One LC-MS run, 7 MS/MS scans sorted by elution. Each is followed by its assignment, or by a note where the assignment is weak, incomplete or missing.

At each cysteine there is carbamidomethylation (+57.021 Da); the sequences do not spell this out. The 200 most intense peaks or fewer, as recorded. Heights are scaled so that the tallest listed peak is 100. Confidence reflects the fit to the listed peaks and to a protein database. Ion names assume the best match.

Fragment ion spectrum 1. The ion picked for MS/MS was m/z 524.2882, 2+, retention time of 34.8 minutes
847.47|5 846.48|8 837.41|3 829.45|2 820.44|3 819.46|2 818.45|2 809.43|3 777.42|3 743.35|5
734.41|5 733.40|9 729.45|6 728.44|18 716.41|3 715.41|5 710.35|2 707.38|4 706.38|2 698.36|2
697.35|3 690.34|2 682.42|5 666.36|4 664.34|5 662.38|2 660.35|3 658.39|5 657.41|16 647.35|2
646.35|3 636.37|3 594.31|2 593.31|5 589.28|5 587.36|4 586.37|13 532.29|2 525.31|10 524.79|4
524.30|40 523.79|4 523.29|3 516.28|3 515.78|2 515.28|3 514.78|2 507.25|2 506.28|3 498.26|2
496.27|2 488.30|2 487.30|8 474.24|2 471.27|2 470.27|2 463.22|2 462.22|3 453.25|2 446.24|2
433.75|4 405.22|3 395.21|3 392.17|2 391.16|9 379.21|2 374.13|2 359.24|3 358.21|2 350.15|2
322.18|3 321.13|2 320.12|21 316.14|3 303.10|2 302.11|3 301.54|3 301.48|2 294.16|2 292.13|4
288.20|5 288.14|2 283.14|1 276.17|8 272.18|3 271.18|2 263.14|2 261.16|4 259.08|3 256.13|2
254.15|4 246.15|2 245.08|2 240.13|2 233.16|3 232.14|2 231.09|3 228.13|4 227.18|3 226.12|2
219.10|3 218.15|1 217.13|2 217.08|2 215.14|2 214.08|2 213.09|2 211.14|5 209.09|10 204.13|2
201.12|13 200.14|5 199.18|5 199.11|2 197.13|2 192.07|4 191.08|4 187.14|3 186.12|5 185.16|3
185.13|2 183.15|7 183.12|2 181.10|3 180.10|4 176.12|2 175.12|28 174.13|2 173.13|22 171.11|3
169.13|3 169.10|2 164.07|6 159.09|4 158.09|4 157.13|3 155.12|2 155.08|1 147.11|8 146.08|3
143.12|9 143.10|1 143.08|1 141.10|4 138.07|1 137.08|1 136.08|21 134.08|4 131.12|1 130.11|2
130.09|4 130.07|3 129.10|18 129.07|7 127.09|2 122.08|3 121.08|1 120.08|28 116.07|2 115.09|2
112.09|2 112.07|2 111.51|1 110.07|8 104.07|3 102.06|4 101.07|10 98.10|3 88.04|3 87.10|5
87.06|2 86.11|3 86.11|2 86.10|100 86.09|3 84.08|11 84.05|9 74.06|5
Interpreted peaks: imm. L/I at 86.10, y_1 at 175.12, imm. Y at 136.08, b_2 at 320.12, y_7 at 728.44, y_6 at 657.41, y_5 at 586.37, imm. Q at 101.07, imm. Q-17 at 84.05, b_3 at 391.16, y_4 at 487.30, y_7+i at 729.45, a_1 at 164.07, b_7-17 at 743.35, y_2 at 288.20, a_2 at 292.13, b_1 at 192.07, y_1-17 at 158.09, b_2-18 at 302.11, y_3 at 359.24, p-18^2 at 515.28, b_2+i at 321.13, p-18^2+i at 515.78, y_4+i at 488.30, y_2-17 at 271.18, y_4-17 at 470.27, b_3+i at 392.17, b_3-17 at 374.13, b_2-17 at 303.10, imm. Y+i at 137.08
First choice: [+27.9949]-YQAAVQALR
Confidence: fairly high, 85%
Modifications: formylation on the N-terminus; Residues whose order the peaks leave open: none

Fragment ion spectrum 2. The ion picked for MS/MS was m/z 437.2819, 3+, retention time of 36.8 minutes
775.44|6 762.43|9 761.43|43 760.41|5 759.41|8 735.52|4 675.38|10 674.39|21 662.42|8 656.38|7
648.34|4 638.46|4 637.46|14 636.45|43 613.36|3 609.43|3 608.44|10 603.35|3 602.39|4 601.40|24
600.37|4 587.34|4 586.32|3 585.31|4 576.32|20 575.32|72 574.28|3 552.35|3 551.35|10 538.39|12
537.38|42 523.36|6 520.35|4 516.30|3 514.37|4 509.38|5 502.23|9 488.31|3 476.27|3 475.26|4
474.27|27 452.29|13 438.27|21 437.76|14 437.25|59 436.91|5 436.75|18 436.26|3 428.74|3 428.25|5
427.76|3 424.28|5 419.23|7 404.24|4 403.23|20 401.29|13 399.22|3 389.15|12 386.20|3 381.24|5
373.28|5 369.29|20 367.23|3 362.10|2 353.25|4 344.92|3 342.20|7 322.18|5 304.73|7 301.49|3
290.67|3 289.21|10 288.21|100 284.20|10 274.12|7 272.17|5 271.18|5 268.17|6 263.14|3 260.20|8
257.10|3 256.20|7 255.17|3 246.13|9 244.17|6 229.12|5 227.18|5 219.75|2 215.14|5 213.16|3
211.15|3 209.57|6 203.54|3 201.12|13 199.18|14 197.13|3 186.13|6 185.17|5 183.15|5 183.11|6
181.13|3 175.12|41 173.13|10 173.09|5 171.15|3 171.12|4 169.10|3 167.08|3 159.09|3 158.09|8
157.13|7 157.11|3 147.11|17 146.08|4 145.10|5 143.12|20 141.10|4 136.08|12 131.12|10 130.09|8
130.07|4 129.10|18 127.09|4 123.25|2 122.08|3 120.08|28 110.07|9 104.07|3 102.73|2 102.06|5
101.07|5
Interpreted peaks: y_2 at 288.21, y_5 at 575.32, b_6 at 636.45, b_5 at 537.38, y_1 at 175.12, y_4 at 474.27, y_6 at 674.39, y_3 at 403.23, y_5+i at 576.32, internal-AV-28 at 143.12, b_3 at 369.29, b_6+i at 637.46, internal-VT at 201.12, b_5+i at 538.39, internal-VT-28 at 173.13, y_2+i at 289.21, y_1-17 at 158.09, y_6-18 at 656.38, b_2 at 256.20, internal-VT-18 at 183.11, internal-PAV at 268.17, y_2-17 at 271.18, a_5 at 509.38, internal-DL at 229.12, internal-TA at 173.09, internal-TA-28 at 145.10, b_7 at 735.52, b_5-17 at 520.35, y_4+i at 475.26, y_3+i at 404.24, internal-K[+14.0157]LP at 353.25, internal-AV at 171.12, internal-PA-28 at 141.10, b_6+2i at 638.46, internal-LP at 211.15, internal-PA at 169.10
First choice: LK[+14.0157]LPAVVTADLR
Confidence: fairly high, 85%
Modifications: methylation on K2; Residues whose order the peaks leave open: L1-K2, P4-A5

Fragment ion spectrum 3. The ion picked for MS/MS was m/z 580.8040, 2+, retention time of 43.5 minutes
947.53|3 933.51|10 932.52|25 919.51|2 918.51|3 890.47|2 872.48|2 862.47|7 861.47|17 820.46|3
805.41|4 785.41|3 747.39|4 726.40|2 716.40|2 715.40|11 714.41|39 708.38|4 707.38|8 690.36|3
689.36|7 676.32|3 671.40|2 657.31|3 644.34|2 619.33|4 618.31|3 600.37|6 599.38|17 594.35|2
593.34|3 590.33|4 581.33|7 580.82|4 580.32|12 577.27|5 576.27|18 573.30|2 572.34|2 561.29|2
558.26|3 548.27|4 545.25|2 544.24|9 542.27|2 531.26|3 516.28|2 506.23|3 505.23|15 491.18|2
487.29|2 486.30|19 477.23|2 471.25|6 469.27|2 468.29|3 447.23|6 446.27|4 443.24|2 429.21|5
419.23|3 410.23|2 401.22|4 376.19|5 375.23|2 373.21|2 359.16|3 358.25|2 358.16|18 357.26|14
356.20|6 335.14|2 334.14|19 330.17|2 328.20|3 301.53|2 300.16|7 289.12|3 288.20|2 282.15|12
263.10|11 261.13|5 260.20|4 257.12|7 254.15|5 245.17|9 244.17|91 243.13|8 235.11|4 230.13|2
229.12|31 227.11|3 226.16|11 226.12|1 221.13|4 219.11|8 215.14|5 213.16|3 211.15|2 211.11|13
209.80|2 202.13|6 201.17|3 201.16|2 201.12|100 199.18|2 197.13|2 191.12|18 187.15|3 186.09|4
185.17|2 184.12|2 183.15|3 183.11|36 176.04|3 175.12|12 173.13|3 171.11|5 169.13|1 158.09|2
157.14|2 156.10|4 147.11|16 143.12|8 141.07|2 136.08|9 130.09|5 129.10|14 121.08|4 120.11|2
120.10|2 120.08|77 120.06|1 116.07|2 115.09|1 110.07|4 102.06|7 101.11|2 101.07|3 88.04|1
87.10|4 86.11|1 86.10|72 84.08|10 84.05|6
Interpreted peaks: imm. L/I at 86.10, y_4 at 486.30, y_5 at 599.38, y_1 at 147.11, y_1-18 at 129.10, imm. K-17 at 84.08, imm. E at 102.06, imm. E-18 at 84.05, a_2 at 261.13, y_1-17 at 130.09, imm. L/I+i at 87.10, y_2 at 260.20, b_2 at 289.12, y_4-18 at 468.29, b_1 at 176.04, y_8 at 872.48, y_4-17 at 469.27, b_4 at 491.18, imm. K at 101.11, imm. D at 88.04
First choice: [+27.9949]-M[+15.9949]ISDAIPELK
Confidence: low, 40%

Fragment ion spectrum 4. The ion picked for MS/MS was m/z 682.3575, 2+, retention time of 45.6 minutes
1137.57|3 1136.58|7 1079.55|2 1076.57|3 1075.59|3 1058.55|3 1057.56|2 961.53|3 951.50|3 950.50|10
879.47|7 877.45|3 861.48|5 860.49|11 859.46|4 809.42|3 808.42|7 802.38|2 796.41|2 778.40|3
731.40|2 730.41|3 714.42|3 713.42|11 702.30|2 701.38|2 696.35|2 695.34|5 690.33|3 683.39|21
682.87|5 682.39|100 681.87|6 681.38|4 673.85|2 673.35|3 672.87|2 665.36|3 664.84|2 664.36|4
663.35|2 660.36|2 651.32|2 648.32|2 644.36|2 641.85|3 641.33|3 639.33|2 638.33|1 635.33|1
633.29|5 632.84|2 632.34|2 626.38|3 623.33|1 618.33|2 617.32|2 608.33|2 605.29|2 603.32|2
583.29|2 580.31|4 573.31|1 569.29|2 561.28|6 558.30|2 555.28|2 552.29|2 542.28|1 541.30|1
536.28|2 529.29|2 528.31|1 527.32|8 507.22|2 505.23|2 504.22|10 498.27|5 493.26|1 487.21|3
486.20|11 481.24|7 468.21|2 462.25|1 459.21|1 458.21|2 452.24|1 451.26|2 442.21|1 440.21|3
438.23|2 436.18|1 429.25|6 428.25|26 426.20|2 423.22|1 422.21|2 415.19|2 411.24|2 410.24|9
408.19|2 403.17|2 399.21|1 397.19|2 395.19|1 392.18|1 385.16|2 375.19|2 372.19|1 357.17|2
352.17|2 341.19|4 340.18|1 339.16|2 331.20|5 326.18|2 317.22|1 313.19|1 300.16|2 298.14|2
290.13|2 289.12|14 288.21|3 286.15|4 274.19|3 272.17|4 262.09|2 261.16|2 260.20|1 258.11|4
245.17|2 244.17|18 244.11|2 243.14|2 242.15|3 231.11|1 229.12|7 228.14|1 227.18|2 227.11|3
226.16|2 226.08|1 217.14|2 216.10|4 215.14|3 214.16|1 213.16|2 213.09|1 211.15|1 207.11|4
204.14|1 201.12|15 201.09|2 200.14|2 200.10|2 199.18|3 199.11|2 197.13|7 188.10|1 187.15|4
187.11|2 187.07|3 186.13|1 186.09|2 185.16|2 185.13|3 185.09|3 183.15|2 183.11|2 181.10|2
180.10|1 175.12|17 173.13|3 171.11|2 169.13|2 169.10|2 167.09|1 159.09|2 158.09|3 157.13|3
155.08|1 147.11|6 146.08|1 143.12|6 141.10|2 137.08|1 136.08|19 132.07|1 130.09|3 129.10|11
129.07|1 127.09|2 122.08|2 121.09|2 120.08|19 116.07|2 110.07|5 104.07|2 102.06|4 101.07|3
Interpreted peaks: y_4 at 428.25, imm. F at 120.08, y_2 at 244.17, b_2 at 289.12, y_1-18 at 129.10, b_4-18 at 486.20, y_8 at 860.49, y_7 at 713.42, b_4 at 504.22, y_4-18 at 410.24, y_5 at 527.32, y_1 at 147.11, y_4+i at 429.25, y_3 at 331.20, p-18^2 at 673.35, y_1-17 at 130.09, y_10 at 1075.59, b_4-18+i at 487.21, y_10-17 at 1058.55, y_9 at 961.53, b_3-18 at 385.16, y_10-18 at 1057.56, y_2-18 at 226.16, p-18^2+i at 673.85, b_3 at 403.17, b_2+i at 290.13, imm. F+i at 121.09, y_10-18^2 at 529.29, y_2+i at 245.17, y_3-18 at 313.19
First choice: [+27.9949]-IM[+15.9949]NTFSVVPSPK
Confidence: fairly high, 90%
Modifications: formylation on the N-terminus and oxidation on M2; Residues whose order the peaks leave open: I1-M2, S6-V7

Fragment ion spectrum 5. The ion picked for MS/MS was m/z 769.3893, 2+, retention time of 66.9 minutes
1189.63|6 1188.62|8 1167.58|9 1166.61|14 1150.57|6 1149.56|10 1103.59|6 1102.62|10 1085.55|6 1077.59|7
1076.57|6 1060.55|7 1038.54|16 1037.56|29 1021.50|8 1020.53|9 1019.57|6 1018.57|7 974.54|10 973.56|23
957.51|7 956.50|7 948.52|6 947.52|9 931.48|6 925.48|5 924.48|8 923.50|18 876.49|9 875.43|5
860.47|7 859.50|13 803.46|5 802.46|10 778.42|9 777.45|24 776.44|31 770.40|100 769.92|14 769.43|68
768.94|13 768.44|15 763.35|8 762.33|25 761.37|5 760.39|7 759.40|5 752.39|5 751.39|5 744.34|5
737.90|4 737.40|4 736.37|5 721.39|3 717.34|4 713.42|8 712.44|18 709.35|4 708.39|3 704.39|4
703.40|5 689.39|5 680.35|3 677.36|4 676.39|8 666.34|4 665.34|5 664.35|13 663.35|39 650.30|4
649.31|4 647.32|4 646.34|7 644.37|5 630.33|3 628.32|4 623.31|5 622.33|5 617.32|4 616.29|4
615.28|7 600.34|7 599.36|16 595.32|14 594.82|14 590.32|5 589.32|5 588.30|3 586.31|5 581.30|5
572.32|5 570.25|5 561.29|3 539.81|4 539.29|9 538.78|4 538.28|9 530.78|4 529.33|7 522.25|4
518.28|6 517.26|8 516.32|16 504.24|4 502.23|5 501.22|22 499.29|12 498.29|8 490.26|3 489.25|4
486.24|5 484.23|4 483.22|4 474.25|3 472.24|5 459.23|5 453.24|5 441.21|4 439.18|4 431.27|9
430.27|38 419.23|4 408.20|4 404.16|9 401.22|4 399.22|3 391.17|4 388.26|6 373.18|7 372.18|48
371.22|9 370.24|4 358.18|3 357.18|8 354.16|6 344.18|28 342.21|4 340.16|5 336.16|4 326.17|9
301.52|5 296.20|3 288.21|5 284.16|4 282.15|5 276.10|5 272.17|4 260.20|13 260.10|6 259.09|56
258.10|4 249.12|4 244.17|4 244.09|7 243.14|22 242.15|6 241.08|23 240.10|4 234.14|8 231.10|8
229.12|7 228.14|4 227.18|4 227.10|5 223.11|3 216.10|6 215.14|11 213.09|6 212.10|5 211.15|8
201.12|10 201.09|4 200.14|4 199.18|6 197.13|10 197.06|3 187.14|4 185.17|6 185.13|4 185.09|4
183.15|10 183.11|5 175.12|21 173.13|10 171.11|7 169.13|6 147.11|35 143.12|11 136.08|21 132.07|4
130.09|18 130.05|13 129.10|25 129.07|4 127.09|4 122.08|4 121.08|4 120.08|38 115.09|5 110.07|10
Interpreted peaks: b_2 at 259.09, b_3 at 372.18, y_5 at 663.35, imm. F at 120.08, y_1 at 147.11, y_6 at 776.44, y_8 at 1037.56, a_3 at 344.18, y_1-18 at 129.10, b_6 at 762.33, y_6+i at 777.45, b_2-18 at 241.08, y_8-64 at 973.56, b_4 at 501.22, internal-EL at 243.14, y_7 at 923.50, y_1-17 at 130.09, y_6-64 at 712.44, y_4 at 516.32, b_1 at 130.05, y_5+i at 664.35, y_2 at 260.20, y_4-17 at 499.29, internal-EL-28 at 215.14, y_9-17 at 1149.56, y_8-17 at 1020.53, internal-M[+15.9949]QQ at 404.16, internal-LEN at 357.18, b_3+i at 373.18, internal-EN at 244.09, b_3-18 at 354.16, y_3 at 388.26, b_2+i at 260.10, internal-EN-28 at 216.10, internal-QI at 242.15, internal-M[+15.9949]Q at 276.10, y_6-17 at 759.40, internal-LENF at 504.24, internal-FIM[+15.9949] at 408.20, imm. F+i at 121.08, internal-LEN+i at 358.18
First choice: [+27.9949]-TELENFIM[+15.9949]QQIK
Confidence: fairly high, 90%
Modifications: formylation on the N-terminus and oxidation on M8; Residues whose order the peaks leave open: none

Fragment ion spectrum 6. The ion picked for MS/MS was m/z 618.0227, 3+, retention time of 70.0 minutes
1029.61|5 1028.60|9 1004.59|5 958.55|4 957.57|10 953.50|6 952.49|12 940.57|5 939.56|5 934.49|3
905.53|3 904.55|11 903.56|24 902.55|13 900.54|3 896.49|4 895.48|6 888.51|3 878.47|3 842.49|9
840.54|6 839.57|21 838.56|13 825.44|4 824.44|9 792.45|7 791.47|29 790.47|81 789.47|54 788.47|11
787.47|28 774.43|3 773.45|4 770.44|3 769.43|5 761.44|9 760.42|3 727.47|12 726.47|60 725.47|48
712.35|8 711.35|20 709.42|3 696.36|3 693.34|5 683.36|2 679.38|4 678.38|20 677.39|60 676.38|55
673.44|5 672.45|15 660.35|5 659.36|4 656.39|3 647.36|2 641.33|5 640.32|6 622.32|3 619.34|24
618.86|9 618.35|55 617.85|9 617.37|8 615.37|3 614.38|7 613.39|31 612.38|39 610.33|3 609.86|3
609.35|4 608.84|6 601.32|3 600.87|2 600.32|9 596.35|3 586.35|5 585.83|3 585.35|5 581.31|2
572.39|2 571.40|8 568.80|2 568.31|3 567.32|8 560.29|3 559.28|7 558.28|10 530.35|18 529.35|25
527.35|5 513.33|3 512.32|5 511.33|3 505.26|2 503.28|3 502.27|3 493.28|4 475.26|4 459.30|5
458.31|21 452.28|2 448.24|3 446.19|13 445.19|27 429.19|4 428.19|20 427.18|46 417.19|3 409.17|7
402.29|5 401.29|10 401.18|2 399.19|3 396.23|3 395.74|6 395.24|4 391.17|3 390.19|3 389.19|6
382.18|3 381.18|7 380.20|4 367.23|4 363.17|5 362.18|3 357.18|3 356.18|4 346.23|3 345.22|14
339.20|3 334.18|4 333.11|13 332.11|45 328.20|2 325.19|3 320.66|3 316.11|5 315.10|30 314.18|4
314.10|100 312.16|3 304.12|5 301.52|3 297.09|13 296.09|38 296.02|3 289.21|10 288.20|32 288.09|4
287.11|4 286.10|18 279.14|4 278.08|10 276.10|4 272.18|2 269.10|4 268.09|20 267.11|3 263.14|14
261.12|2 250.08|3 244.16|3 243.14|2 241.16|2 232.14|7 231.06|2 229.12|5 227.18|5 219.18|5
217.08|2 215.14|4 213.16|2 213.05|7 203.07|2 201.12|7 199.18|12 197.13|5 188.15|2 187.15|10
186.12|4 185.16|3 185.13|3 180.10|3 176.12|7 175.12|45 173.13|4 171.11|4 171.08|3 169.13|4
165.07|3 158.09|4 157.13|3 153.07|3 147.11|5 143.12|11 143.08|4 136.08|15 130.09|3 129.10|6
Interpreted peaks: none
First choice: unassigned

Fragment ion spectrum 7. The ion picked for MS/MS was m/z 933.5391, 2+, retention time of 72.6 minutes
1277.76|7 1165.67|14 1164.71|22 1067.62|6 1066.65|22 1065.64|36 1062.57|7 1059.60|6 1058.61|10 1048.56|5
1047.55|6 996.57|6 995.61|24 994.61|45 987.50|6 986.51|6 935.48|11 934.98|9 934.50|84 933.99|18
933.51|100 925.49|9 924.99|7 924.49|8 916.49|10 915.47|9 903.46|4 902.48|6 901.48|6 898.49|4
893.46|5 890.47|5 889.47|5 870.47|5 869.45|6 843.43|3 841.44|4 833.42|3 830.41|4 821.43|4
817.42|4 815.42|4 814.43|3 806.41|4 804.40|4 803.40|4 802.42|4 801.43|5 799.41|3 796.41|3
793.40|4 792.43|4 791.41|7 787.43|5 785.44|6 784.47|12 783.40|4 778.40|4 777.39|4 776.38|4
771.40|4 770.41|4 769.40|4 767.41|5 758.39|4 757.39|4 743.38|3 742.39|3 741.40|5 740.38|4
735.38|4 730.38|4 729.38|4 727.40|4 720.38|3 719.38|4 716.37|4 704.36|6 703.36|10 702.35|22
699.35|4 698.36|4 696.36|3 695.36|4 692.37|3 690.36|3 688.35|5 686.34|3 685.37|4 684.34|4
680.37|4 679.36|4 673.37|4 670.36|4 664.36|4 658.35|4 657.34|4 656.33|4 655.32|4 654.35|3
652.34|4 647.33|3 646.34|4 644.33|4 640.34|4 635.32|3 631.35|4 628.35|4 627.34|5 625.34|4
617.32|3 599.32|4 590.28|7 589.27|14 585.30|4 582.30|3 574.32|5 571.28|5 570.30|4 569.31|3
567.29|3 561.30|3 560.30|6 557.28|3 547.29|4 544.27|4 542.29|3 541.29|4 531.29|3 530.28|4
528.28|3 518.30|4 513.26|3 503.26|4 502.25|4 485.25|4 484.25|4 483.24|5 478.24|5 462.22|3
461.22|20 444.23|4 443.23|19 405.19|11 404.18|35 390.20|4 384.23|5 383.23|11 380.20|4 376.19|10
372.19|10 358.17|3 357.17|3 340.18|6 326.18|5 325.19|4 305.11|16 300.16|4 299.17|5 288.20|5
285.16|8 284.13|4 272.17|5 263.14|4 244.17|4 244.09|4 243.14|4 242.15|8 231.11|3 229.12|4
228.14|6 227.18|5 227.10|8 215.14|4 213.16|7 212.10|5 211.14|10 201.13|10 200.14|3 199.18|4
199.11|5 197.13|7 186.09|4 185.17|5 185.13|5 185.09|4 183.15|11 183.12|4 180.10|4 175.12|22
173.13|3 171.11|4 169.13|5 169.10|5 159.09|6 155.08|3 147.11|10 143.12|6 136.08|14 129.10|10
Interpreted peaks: y_10 at 994.61, y_11 at 1065.64, b_3 at 404.18, y_10+i at 995.61, y_11+i at 1066.65, y_1 at 175.12, b_6 at 702.35, y_12 at 1164.71, b_2 at 305.11, b_5 at 589.27, y_8 at 784.47, b_6+i at 703.36, a_3 at 376.19, internal-GAL at 242.15, internal-VGQ at 285.16, b_6+2i at 704.36, internal-GQL at 299.17, y_2 at 288.20, b_6-18 at 684.34, b_7-18 at 783.40
First choice: [+27.9949]-EFVGQLVAPLPLGTGALR
Confidence: fairly high, 90%
Modifications: formylation on the N-terminus; Residues whose order the peaks leave open: E1-F2, G4-Q5, P9-L10, P11-A16

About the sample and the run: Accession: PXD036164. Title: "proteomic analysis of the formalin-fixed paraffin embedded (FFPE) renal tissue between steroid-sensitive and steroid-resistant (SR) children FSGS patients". Sample source (organism): Homo sapiens. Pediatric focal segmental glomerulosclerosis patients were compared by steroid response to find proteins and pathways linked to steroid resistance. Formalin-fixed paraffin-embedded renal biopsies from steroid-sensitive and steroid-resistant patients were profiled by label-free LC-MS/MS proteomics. Conditions of this sample: material: kidney biopsy, formalin-fixed paraffin-embedded; clinical group: focal segmental glomerulosclerosis (children). Peptides were produced with trypsin as the protease. Measured on Q Exactive HF (HCD).